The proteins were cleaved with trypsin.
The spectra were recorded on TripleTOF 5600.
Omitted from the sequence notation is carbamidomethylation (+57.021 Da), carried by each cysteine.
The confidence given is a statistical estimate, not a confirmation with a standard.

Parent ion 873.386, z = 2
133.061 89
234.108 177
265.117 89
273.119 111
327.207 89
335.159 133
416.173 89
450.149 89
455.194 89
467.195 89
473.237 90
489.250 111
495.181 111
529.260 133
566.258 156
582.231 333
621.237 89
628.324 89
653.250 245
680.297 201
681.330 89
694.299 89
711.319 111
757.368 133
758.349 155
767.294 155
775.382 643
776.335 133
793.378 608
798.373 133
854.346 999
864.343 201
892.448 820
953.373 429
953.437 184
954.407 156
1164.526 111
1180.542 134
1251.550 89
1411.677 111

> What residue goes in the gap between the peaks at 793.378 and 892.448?
Subtraction gives 99.070, which matches the residue mass of valine (V) (99.068).

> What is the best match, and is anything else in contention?
YTSDVNIVSNASCTTN (99%)

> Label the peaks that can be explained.
y1	133.061
y2	234.108
b2	265.117
int(SNA)	273.119
y3	335.159
y4	495.181
y6	653.250
b6	680.297
y7	767.294
b7-NH3	776.335
b7	793.378
y8	854.346
b8	892.448
y11	1180.542

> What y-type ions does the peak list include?
y1, y2, y3, y4, y6, y7, y8 and y11.

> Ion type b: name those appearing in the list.
b2, b6, b7 and b8.